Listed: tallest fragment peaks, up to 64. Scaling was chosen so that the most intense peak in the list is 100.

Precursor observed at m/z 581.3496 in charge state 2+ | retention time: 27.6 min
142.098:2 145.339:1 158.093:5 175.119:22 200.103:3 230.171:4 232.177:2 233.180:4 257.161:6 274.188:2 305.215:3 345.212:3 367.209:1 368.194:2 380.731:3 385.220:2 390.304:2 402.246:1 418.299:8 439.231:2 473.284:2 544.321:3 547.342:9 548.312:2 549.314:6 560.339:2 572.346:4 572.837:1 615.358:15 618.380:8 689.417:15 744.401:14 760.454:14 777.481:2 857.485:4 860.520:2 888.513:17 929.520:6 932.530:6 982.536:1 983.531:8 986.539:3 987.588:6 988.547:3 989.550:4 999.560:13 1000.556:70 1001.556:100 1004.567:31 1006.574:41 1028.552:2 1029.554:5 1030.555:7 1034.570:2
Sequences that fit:
#1 [TMTpro]-LEAAAQVR (firm, 99%)
Mods: a TMTpro tag on the N-terminus
Chemical formula: C44[13C]7H89N13[15N]2O15
Theoretical neutral mass: 1160.6838 Da
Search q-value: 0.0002
Protein match: Puromycin-sensitive aminopeptidase (Npepps, Q11011)
Location: 81-88
Protein's organism: Mus musculus
Residues the ladder does not order: none
Identified fragments: y1 = 175.12, y2 = 274.19, y3 = 402.25, y4 = 473.28, y5 = 544.32, y6 = 615.36, y7 = 744.40, b1 = 418.30, b2 = 547.34, b3 = 618.38, b4 = 689.42, b5 = 760.45, b6 = 888.51, b7 = 987.59, y1-NH3 = 158.09, y2-NH3 = 257.16, y3-NH3 = 385.22, a1 = 390.30, a6 = 860.52, parent-H2O 2+ = 572.35, parent-NH3 2+ = 572.84, tag ion = 305.22

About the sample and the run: The sample was prepared from Mus musculus. Recorded for this sample: extract: streptavidin-enriched biotinylated proteins; fraction: fraction 5. The protein sample was treated with trypsin for digestion. Which fragmentation method? HCD.